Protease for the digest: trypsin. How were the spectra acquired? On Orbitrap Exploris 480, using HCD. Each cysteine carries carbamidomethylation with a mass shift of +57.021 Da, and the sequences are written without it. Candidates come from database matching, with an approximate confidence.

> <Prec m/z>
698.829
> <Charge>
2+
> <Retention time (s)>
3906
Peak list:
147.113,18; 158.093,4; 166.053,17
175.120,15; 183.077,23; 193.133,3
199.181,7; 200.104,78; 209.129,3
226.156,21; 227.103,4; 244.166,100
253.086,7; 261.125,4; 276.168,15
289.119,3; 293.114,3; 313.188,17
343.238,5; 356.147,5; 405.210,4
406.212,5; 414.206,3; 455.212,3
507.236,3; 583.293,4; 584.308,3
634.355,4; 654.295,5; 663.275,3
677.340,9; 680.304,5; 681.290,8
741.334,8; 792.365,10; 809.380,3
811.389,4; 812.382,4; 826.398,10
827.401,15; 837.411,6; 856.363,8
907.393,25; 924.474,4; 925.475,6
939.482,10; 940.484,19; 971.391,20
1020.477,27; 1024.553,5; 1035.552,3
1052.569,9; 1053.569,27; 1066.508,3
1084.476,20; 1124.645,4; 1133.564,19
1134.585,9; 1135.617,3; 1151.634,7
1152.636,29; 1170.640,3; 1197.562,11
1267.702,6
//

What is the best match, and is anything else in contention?
AQILDDSFNM[Oxidation]AR
ID confidence: 99%

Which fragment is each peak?
175.120: y_1, 507.236: y_4, 741.334: y_6, 856.363: y_7, 971.391: y_8, 1084.476: y_9, 1197.562: y_10, 200.104: b_2, 313.188: b_3, 158.093: y_1-NH3, 677.340: y_6-CH4SO, 792.365: y_7-CH4SO, 907.393: y_8-CH4SO, 1020.477: y_9-CH4SO, 1133.564: y_10-CH4SO, 183.077: b_2-NH3
Another precursor seems to contribute: KPEEVQDILVPK, 2+, precursor 697.90. Ions: 147.113: y_1, 226.156: b_2, 244.166: y_2, 343.238: y_3, 826.398: b_7, 939.482: b_8, 1052.569: b_9, 1151.634: b_10